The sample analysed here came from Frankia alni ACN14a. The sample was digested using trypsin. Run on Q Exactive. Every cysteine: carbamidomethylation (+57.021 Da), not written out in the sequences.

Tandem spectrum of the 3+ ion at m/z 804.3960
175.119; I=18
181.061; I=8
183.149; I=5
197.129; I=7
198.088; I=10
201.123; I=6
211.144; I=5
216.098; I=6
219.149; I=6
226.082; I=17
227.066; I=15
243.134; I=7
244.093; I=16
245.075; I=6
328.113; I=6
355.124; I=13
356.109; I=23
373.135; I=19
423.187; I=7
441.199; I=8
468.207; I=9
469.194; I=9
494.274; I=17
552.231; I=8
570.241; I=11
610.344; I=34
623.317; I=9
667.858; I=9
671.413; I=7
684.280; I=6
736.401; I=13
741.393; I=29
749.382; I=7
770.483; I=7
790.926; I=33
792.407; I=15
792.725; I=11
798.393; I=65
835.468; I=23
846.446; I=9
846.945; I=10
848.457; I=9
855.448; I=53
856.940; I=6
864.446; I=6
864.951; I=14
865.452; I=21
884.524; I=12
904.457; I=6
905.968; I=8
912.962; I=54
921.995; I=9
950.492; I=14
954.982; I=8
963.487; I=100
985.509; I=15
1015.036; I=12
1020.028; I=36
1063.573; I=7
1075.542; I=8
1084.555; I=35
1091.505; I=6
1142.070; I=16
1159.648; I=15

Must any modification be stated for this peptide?
No, none to report.

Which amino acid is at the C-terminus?
Arginine, symbol R.

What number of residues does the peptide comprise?
Residue count: 20.

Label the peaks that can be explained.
{"175.119": "y1+", "494.274": "y4+", "623.317": "y5+", "736.401": "y6+", "835.468": "y7+", "950.492": "y8+", "1063.573": "y9+", "610.344": "y10++", "667.858": "y11++", "741.393": "y12++", "790.926": "y13++", "855.448": "y14++", "912.962": "y15++", "963.487": "y16++", "1020.028": "y17++", "1084.555": "y18++", "1142.070": "y19++", "244.093": "b2+", "373.135": "b3+", "846.446": "y14-H2O++", "904.457": "y15-NH3++", "1075.542": "y18-H2O++", "226.082": "b2-H2O+", "227.066": "b2-NH3+", "355.124": "b3-H2O+", "356.109": "b3-NH3+", "468.207": "b4-H2O+", "469.194": "b4-NH3+", "570.241": "b5-NH3+", "684.280": "b6-H2O+", "216.098": "a2+", "798.393": "prec-H2O+++", "243.134": "int EL", "245.075": "int DE", "846.945": "y14-H2O++ isotope"}

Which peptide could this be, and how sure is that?
QDELTDEVFDRIDVLETFAR
P(correct): 0.99
Close rivals: none found

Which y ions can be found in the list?
y1, y4, y5, y6, y7, y8, y9, y10, y11, y12, y13, y14, y15, y16, y17, y18 and y19.

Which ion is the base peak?
m/z 963.487: y16++, the last 16 residues (TDEVFDRIDVLETFAR), charge 2+.

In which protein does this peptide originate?
Oxidoreductase (FRAAL0954, Q0RS45), residues 259 to 278.